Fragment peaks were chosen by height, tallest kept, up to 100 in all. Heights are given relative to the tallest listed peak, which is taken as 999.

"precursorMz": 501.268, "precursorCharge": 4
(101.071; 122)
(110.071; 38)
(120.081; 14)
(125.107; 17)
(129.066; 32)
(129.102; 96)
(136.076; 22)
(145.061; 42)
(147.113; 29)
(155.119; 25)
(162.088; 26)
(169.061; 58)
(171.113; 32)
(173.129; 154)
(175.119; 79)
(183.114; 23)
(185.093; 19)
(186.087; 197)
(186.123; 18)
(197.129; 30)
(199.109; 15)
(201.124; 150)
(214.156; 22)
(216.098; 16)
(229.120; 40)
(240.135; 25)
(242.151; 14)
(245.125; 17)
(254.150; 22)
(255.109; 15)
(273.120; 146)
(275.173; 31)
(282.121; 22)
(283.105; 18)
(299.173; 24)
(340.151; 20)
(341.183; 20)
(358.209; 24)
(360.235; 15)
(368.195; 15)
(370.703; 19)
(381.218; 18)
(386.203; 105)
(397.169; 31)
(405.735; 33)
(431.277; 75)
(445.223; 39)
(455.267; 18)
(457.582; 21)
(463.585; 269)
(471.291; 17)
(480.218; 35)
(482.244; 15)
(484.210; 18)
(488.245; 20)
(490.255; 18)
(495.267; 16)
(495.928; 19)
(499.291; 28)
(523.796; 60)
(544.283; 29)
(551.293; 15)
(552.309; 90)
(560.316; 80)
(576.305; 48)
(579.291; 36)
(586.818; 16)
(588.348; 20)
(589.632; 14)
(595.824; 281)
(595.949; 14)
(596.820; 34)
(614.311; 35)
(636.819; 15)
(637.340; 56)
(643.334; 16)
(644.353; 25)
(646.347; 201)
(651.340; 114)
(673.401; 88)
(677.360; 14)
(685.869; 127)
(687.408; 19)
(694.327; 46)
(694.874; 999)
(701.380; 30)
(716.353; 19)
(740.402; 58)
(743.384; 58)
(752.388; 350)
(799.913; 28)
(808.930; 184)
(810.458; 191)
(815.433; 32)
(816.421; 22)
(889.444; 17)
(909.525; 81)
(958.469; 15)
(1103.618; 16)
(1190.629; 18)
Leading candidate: LSGQIDPTSGHVHLEAGKR (confident)
Formula: C85H140N28O28
Backbone bonds with an ion: 15 of 18
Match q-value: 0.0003
From protein: Probable ATP-binding protein YbiT (Celly_2667, F0R9Y9)
Species: Cellulophaga lytica
Neutral mass: 2001.043 Da
Termini: one end was not made by the enzyme
Order taken from the database: L1-S2, G3-Q4, G17-K18
Ions assigned: 694.874 [y13^2], 752.388 [y14^2], 595.824 [y11^2], 463.585 [y13^3], 646.347 [y12^2], 186.087 [int. GQ], 810.458 [y7], 808.930 [y15^2], 173.129 [a2], 201.124 [b2], 273.120 [int. SGQ], 685.869 [y13-H2O^2], 101.071 [imm(Q)], 386.203 [b4], 552.309 [y10^2], 673.401 [y6], 909.525 [y8], 560.316 [y5], 175.119 [y1], 431.277 [y4], 523.796 [y9^2], 743.384 [y14-H2O^2], 637.340 [y12-H2O^2], 145.061 [int. SG], 229.120 [int. ID], 110.071 [imm(H)], 579.291 [int. PTSGHV], 480.218 [int. PTSGH], 614.311 [b6], 405.735 [y7^2], 129.066 [int. AG], 171.113 [int. PT-CO], 499.291 [b5], 240.135 [b3-H2O], 358.209 [a4], 299.173 [int. GQI], 183.114 [b2-H2O], 282.121 [int. SGH], 214.156 [int. QI-CO], 1190.629 [y11], 186.123 [int. GK], 455.267 [y8^2], 471.291 [a5], 1103.618 [y10], 586.818 [y11-H2O^2], 255.109 [int. SGQ-H2O], 368.195 [b4-H2O], 360.235 [y3], 199.109 [int. PT], 242.151 [int. QI]

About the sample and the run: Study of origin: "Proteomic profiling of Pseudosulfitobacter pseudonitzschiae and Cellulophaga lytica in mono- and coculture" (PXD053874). The study's record names Cellulophaga lytica and Pseudosulfitobacter pseudonitzschiae. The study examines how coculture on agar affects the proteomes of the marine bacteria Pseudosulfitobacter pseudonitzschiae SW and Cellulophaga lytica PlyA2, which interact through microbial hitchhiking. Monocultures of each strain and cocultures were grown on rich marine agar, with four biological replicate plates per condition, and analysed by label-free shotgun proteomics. Experimental condition: material: cells from agar colonies; medium: RMAR agar (1.2% agar). The protease used was trypsin. MS/MS on Orbitrap Exploris 480, fragmentation by HCD.